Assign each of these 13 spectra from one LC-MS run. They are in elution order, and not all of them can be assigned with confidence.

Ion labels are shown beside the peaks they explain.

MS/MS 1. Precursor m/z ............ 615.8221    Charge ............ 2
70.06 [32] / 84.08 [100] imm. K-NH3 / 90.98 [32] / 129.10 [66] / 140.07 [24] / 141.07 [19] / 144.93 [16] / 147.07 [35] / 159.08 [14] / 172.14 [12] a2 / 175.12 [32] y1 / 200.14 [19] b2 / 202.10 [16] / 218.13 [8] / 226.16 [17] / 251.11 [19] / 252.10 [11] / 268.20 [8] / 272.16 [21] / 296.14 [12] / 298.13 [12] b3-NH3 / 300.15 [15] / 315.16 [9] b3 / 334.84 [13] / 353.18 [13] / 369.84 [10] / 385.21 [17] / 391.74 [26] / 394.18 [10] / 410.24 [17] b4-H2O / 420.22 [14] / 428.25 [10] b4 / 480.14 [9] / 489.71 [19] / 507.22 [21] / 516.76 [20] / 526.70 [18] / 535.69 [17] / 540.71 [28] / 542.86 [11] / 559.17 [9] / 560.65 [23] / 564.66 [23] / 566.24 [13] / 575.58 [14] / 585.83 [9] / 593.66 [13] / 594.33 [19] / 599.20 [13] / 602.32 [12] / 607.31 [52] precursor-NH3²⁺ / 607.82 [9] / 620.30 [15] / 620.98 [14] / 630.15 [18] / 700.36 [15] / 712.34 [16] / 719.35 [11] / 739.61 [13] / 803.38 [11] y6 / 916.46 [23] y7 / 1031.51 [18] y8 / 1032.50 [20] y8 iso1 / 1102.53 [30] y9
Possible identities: {"KADIEQ[Deamidated]QIER": "50%", "KADIEQQ[Deamidated]IER": "45%"}

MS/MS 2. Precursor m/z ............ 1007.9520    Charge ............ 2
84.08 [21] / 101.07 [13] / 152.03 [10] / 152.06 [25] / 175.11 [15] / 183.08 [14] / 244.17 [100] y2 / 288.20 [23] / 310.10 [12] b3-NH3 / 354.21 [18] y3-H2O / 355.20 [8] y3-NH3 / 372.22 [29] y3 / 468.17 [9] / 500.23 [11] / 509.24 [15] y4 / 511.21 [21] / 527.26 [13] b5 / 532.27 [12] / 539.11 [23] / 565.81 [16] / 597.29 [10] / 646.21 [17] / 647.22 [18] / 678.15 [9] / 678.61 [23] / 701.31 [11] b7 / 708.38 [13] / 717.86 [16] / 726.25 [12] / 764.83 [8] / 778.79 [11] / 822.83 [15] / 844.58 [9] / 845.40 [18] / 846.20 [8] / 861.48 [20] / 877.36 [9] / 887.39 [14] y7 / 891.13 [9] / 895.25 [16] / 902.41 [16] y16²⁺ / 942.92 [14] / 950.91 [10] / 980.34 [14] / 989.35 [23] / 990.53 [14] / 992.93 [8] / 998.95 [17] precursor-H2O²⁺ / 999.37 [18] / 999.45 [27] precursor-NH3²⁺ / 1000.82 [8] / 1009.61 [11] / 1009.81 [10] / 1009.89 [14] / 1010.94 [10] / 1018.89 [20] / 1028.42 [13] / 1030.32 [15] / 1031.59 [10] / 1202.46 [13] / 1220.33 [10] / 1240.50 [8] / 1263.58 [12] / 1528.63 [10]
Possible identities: {"NPDSLSSQEAVSYQDQPK with a sodium ion in place of a proton (+21.982 Da) (unlocalised)": "40%"}

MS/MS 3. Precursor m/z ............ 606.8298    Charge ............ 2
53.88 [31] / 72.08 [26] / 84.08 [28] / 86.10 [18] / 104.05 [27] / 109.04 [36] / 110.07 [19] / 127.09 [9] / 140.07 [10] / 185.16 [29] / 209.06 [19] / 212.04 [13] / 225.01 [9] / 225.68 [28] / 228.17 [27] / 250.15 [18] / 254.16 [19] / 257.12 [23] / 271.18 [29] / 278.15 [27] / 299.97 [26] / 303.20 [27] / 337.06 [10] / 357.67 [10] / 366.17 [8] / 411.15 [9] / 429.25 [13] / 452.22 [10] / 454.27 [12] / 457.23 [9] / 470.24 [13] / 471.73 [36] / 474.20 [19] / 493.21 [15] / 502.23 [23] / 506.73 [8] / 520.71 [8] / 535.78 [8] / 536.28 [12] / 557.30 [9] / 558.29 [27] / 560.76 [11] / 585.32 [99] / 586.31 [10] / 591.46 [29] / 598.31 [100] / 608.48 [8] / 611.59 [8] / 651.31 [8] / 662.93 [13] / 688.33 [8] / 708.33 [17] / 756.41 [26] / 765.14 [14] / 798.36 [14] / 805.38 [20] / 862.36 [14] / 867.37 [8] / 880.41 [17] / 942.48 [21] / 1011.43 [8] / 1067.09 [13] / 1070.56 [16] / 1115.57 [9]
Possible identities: no peptide assigned

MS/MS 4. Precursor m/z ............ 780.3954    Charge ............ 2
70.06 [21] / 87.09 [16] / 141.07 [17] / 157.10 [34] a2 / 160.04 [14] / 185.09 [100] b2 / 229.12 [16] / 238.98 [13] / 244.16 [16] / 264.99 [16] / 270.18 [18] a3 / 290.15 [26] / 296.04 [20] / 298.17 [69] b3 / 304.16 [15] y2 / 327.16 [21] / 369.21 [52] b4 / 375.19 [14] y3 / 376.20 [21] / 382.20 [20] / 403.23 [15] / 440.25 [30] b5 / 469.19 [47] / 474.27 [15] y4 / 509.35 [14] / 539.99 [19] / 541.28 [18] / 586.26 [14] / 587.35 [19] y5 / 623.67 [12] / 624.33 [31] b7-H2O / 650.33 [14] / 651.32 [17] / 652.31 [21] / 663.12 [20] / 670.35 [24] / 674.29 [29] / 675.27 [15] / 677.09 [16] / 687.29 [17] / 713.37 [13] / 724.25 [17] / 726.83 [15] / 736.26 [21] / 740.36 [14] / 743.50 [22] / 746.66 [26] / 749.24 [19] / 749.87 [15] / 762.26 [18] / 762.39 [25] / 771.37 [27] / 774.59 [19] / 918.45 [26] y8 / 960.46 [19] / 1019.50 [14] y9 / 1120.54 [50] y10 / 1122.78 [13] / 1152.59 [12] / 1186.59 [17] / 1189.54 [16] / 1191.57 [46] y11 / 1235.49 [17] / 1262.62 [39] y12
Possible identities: {"[Delta:H(2)C(2)]-SALAATTDSELVAER": "90%"}
Modifications: an acetaldehyde adduct on the N-terminus | Monoisotopic mass: 1558.7839 Da | Matched intensity: 39% | Cleavages seen: 10 of 14

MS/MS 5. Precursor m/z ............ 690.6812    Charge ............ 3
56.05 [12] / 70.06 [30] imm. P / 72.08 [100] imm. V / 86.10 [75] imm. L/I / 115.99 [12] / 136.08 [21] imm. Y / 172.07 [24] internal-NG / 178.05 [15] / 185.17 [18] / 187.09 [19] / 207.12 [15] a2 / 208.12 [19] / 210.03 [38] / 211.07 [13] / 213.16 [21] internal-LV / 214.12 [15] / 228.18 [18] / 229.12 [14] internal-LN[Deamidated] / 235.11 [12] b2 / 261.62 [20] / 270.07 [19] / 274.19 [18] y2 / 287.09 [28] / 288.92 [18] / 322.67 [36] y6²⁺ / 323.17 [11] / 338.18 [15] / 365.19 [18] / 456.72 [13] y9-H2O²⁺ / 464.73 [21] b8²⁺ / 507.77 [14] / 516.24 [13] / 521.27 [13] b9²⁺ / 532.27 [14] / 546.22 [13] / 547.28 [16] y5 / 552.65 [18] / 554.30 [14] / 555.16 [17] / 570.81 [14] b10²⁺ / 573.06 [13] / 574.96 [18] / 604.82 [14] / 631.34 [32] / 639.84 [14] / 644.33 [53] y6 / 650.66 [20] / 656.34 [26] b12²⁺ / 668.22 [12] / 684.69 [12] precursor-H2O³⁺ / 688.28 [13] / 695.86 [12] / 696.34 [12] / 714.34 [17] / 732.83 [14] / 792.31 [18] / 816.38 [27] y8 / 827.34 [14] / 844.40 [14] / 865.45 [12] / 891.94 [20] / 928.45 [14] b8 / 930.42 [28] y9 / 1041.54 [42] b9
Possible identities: {"YALN[Deamidated]HQSILVNGDPASDVR": "55%", "YALNHQ[Deamidated]SILVNGDPASDVR": "40%"}

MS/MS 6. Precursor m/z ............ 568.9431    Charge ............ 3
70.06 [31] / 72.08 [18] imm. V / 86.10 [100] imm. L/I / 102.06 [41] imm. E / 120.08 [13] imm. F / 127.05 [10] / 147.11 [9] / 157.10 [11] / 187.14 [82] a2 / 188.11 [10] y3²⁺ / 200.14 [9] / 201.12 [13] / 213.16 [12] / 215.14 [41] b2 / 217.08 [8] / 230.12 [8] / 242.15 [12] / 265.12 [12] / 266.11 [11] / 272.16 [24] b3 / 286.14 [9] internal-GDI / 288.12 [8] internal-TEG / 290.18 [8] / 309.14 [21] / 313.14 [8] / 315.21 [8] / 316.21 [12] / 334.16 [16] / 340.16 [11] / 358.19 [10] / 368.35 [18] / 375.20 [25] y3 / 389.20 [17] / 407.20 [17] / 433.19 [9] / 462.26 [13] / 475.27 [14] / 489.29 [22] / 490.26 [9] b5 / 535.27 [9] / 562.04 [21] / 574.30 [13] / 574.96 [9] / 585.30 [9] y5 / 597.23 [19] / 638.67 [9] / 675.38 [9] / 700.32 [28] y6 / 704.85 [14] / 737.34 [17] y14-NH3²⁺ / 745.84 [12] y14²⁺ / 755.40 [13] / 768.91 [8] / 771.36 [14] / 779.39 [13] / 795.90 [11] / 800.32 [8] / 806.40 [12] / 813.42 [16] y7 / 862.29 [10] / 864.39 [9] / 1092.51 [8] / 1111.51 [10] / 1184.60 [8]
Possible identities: {"TLGFATEGDIDE[Dehydrated]VAER": "25%", "TLGFATEGDID[Dehydrated]EVAER": "5%"}

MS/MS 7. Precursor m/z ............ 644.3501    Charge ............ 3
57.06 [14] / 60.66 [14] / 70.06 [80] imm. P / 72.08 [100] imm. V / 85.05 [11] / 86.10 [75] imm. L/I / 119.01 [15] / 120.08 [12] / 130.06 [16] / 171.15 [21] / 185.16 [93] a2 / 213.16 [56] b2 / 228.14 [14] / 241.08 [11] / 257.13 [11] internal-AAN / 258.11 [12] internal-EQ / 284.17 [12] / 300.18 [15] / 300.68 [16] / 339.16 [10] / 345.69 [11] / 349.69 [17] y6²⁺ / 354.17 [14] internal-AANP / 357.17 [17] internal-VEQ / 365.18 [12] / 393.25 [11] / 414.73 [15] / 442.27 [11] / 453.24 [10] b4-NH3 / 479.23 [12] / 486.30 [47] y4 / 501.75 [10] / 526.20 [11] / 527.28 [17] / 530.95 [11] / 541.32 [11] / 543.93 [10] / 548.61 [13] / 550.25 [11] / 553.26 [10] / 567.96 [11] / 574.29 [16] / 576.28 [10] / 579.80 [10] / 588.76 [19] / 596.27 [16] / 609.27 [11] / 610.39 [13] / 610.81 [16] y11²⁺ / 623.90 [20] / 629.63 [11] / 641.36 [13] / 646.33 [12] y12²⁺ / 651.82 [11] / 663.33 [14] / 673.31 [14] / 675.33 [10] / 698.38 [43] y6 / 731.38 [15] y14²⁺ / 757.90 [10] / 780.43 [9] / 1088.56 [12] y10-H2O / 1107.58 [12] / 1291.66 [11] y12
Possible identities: {"IVEQVAANPT[Dehydrated]DIPDPITR": "25%", "IVEQVAANPTD[Dehydrated]IPDPITR": "10%"}

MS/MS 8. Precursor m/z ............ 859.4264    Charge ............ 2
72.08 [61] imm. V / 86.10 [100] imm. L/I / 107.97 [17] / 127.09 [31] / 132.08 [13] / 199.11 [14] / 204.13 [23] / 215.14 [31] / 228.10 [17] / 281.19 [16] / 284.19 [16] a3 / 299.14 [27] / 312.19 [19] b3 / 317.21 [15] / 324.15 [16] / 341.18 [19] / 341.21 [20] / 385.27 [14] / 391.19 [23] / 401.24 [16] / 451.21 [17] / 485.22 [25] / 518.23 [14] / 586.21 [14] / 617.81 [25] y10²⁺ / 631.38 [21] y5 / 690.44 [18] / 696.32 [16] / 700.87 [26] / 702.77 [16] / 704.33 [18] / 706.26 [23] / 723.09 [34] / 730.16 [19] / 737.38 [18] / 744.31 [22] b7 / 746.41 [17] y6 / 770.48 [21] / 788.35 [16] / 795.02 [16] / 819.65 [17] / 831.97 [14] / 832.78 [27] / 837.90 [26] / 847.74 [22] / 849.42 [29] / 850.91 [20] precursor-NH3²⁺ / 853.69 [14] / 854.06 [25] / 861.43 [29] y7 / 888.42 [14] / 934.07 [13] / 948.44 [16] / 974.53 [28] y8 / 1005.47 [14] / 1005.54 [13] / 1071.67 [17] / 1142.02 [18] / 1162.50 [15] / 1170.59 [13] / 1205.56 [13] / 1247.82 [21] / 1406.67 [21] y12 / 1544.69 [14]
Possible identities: {"[Formyl]-AVLGDMELDDTLNKR": "40%"}

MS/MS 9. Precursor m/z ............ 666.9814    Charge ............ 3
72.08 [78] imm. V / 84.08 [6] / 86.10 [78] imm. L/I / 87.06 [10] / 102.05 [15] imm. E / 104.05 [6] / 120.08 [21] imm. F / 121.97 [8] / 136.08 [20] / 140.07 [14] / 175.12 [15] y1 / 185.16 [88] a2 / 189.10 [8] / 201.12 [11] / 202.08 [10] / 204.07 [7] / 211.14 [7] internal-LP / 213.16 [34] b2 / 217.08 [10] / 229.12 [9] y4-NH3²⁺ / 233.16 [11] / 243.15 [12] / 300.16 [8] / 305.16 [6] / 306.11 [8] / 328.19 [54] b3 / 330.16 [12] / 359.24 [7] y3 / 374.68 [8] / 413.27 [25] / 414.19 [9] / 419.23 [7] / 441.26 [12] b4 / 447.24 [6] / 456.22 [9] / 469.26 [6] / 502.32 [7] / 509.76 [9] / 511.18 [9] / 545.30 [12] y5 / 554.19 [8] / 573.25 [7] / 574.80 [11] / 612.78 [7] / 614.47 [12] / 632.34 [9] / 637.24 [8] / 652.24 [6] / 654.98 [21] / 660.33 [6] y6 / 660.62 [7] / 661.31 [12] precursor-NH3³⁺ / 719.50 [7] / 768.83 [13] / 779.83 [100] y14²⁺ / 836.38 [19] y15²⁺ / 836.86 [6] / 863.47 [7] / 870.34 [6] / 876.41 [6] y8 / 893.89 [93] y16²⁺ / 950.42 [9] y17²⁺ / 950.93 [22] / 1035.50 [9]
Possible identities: {"VLDLPAEDTFESDADALR and a sodium ion in place of a proton (+21.982 Da), position not fixed by the fragments": "90%"}

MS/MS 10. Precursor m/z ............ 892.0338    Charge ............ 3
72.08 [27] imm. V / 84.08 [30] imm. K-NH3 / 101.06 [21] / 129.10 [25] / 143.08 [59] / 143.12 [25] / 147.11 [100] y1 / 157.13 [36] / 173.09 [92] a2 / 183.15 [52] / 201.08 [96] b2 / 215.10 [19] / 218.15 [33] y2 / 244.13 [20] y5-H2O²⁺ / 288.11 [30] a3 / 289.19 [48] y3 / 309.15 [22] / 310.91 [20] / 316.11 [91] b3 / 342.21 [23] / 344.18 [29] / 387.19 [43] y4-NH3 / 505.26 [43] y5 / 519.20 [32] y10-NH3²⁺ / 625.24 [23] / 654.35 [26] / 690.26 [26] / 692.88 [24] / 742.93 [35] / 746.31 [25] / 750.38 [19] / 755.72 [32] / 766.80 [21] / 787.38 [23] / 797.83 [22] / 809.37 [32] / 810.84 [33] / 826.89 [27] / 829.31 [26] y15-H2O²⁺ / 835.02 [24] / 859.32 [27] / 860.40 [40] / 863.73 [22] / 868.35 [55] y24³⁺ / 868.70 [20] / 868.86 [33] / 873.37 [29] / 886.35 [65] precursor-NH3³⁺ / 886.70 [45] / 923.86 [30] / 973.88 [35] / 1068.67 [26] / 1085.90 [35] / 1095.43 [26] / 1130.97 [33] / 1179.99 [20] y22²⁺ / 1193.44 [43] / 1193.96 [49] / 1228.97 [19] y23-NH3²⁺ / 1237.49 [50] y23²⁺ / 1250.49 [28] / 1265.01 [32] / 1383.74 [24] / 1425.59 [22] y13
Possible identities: {"AEDVADEVLGPDELEDFGDDTDAAK + a calcium ion in place of two protons (+37.947 Da) (site open)": "40%"}

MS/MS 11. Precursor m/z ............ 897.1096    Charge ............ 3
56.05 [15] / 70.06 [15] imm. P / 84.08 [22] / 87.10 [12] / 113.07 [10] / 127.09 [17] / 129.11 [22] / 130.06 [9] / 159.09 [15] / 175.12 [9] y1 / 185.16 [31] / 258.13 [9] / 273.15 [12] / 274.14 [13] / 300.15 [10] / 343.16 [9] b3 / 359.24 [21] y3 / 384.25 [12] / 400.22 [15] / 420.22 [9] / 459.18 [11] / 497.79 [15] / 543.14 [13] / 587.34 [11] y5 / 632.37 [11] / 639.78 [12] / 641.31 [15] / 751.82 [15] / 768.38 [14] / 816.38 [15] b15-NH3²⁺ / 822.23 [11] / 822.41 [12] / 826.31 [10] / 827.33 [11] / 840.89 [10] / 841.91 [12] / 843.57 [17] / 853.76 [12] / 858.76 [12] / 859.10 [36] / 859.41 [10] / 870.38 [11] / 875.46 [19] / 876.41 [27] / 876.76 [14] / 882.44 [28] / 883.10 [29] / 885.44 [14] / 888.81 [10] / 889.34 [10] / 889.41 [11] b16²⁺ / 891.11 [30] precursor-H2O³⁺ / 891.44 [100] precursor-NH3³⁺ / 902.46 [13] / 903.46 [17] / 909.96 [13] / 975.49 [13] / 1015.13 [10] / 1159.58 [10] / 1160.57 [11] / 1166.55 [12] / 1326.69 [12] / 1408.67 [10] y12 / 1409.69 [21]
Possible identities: {"DNLFGPVGDRPITVEEEPVLDAIR with a calcium ion in place of two protons (+37.947 Da) (unlocalised)": "25%"}

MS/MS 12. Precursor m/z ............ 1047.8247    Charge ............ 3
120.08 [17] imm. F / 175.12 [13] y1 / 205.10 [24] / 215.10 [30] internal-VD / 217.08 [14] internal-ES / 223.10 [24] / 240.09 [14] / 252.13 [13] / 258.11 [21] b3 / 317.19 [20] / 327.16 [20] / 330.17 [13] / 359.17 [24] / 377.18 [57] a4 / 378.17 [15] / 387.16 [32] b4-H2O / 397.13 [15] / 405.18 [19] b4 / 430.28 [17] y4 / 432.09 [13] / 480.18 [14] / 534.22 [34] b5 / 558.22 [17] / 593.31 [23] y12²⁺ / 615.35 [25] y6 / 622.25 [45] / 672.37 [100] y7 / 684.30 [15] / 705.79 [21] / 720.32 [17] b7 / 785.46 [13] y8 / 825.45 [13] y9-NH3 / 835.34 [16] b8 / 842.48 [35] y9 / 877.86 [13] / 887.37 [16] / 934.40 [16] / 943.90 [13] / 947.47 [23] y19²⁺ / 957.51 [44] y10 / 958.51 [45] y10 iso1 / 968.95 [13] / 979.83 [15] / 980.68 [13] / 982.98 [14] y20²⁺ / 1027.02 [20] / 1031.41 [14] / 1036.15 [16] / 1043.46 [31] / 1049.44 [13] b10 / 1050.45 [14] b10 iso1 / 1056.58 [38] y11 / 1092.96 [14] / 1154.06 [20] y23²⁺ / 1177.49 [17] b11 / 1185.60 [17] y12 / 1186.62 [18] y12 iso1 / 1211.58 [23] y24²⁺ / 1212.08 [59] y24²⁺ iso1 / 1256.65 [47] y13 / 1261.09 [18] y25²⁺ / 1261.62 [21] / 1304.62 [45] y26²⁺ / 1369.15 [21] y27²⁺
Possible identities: {"EAGFESVDDVQAASQSELAEVDGIGNALAAR with a sodium ion in place of a proton (+21.982 Da) (unlocalised)": "90%"}

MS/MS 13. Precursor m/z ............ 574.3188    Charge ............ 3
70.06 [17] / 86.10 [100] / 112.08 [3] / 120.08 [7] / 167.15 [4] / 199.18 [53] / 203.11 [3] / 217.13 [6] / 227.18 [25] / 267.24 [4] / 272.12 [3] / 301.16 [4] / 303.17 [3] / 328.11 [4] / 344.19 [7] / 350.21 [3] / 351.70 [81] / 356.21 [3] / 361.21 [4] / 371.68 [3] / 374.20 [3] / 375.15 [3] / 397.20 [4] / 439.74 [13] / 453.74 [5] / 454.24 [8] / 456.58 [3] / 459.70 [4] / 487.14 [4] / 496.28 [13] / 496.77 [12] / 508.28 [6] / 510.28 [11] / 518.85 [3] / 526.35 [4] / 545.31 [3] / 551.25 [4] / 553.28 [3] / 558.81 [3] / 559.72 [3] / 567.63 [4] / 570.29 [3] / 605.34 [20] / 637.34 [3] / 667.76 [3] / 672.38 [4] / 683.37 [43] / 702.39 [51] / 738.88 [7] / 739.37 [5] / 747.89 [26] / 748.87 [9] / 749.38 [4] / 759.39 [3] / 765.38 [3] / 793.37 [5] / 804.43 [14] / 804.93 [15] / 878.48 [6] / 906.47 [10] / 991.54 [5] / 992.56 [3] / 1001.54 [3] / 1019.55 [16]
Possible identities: unknown

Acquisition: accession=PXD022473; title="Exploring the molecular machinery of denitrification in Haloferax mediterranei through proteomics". The sample was obtained from Haloferax mediterranei ATCC 33500. The sample: strain: R-4 (ATCC 33500); material: membrane fraction (detergent micelles); genotype: wild type; treatment: anaerobic with 50 mM nitrate (denitrifying); time: 6 days anaerobic incubation; medium: 20% salt water with 0.5% yeast extract; extract: Triton X-100 solubilised membrane proteins; method: reversed-phase peptide LC, positive ESI QTOF, Auto MS/MS. Protease: trypsin. Fragmentation type: CID.